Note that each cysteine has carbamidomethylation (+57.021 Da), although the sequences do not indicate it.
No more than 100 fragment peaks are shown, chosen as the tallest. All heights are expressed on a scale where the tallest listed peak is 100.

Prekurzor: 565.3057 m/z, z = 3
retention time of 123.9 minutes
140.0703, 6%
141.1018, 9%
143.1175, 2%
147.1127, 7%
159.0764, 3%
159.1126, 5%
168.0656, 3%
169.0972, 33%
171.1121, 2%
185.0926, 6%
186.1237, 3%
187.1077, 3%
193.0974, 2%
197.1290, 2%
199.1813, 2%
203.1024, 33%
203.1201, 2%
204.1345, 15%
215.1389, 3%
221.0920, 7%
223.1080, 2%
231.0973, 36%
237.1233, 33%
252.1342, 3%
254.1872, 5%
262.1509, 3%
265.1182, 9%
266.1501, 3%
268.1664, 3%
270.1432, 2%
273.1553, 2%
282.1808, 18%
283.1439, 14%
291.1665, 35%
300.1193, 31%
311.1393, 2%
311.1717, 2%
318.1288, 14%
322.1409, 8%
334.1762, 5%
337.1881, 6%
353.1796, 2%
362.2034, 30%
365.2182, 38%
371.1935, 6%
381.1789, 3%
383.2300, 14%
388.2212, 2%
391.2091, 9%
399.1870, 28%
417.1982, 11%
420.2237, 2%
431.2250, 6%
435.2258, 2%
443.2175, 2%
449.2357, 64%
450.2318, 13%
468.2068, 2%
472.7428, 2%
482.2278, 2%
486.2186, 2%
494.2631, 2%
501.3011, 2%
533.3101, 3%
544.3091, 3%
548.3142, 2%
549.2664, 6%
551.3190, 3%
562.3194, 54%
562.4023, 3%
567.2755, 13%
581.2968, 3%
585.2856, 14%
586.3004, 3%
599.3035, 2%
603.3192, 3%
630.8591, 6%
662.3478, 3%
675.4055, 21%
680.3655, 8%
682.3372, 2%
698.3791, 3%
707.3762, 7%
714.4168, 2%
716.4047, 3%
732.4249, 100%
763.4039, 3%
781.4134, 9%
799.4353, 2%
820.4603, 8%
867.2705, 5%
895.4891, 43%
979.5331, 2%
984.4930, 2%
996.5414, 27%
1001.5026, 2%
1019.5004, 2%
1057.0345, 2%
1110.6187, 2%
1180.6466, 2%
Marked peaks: 147.1127 (y1) | 204.1345 (y2) | 291.1665 (y3) | 362.2034 (y4) | 449.2357 (y5) | 562.3194 (y6) | 675.4055 (y7) | 732.4249 (y8) | 895.4891 (y9) | 996.5414 (y10) | 1180.6466 (y12) | 231.0973 (b2) | 318.1288 (b3) | 417.1982 (b4) | 585.2856 (b6) | 698.3791 (b7) | 1019.5004 (b10) | 186.1237 (y2-H2O) | 187.1077 (y2-NH3) | 273.1553 (y3-H2O) | 431.2250 (y5-H2O) | 544.3091 (y6-H2O) | 714.4168 (y8-H2O) | 300.1193 (b3-H2O) | 399.1870 (b4-H2O) | 567.2755 (b6-H2O) | 680.3655 (b7-H2O) | 781.4134 (b8-H2O) | 1001.5026 (b10-H2O) | 203.1024 (a2) | 141.1018 (int. PA-CO) | 143.1175 (int. GL-CO) | 159.0764 (int. SA) | 169.0972 (int. PA) | 171.1121 (int. GL) | 193.0974 (int. YG-CO) | 197.1290 (int. VP) | 215.1389 (int. IT) | 221.0920 (int. YG) | 237.1233 (int. TY-CO) | 265.1182 (int. TY) | 268.1664 (int. VPA) | 282.1808 (int. PAI) | 322.1409 (int. TYG) | 334.1762 (int. YGL) | 383.2300 (int. PAIT) | 435.2258 (int. ITYG)
Peptide call: TESVPAITYGLLSASGK [firm]
Theoretical neutral mass: 1692.8934 Da
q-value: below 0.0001
From protein: Uncharacterized protein (Bd2587, Q6MK27)
Organism: Bdellovibrio bacteriovorus
Residues the ladder does not order: T1-E2

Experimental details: Sample details: organism: Bdellovibrio bacteriovorus; material: cells; extract: whole cell extract; method: Q Exactive, HCD, 120 min gradient. Proteolysis: trypsin. Fragmentation type: HCD.